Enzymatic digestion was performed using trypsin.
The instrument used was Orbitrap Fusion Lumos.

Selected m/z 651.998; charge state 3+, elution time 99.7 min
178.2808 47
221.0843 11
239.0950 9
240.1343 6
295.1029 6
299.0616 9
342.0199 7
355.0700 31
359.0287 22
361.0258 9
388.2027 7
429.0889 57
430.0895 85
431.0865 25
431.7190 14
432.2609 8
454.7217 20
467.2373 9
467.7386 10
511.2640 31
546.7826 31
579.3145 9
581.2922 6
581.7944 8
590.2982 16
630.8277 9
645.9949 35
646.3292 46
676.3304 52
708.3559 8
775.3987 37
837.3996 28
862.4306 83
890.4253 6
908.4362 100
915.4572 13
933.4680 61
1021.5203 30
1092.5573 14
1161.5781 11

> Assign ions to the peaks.
432.2609: y3; 676.3304: y5; 775.3987: y6; 388.2027: y6²⁺; 862.4306: y7; 431.7190: y7²⁺; 933.4680: y8; 467.2373: y8²⁺; 579.3145: b5; 708.3559: b6; 837.3996: b7; 908.4362: b8; 454.7217: b8²⁺; 1021.5203: b9; 511.2640: b9²⁺; 1092.5573: b10; 546.7826: b10²⁺; 590.2982: b11²⁺; 915.4572: y8-H2O; 890.4253: b8-H2O; 1161.5781: b11-H2O; 581.2922: b11-H2O²⁺; 630.8277: b12-H2O²⁺; 645.9949: prec-H2O³⁺; 646.3292: prec-NH3³⁺; 467.7386: y8²⁺ isotope; 581.7944: b11-H2O²⁺ isotope

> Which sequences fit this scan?
(-17.03)-QPEKLEEALASVEDWVK
Confidence: 99%

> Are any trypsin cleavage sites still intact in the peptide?
Uncut after K4; total 1.

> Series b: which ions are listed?
b5, b6, b7, b8, b9, b10 and b11.

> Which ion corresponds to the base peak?
The annotation at m/z 908.4362 is b8, which stands for the first 8 residues (QPEKLEEA), charge 1+.

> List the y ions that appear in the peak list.
y3, y5, y6, y7 and y8.